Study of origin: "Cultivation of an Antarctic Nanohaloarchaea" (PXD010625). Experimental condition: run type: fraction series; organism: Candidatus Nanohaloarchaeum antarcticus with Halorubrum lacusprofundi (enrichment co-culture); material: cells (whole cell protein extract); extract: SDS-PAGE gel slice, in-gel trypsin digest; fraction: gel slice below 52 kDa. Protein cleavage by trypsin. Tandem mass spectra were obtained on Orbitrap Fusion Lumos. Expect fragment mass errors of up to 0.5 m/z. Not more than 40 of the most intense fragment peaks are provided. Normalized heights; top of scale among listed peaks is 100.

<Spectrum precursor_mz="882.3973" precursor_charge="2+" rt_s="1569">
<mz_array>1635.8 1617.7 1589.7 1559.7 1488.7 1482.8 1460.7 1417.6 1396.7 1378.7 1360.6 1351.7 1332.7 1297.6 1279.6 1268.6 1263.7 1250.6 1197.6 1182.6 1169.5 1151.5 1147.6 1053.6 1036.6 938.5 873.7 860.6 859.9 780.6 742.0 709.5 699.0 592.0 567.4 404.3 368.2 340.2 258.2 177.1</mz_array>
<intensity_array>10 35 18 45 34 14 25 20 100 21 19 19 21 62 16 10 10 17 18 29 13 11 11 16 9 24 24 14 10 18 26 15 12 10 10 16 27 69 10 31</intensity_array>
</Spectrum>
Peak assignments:
177.1,a1
258.2,y2-H2O
340.2,a2
368.2,b2
404.3,y4
567.4,y5
592.0,y10^2+
699.0,y12^2+
709.5,b11^2+
780.6,y13^2+
873.7,precursor-H2O^2+
938.5,y8
1036.6,y9-NH3
1053.6,y9
1169.5,a9
1182.6,y10
1197.6,b9
1279.6,y11-H2O
1297.6,y11
1360.6,b10
1378.7,y12-H2O
1396.7,y12
1417.6,b11
1460.7,a12
1488.7,b12
1559.7,y13
1589.7,a13
1617.7,b13
Top hit: [Carbamidomethyl]-FYVDEDRQSYGAEK 0.55; something unlisted 0.45
Measured neutral mass: 1762.780 Da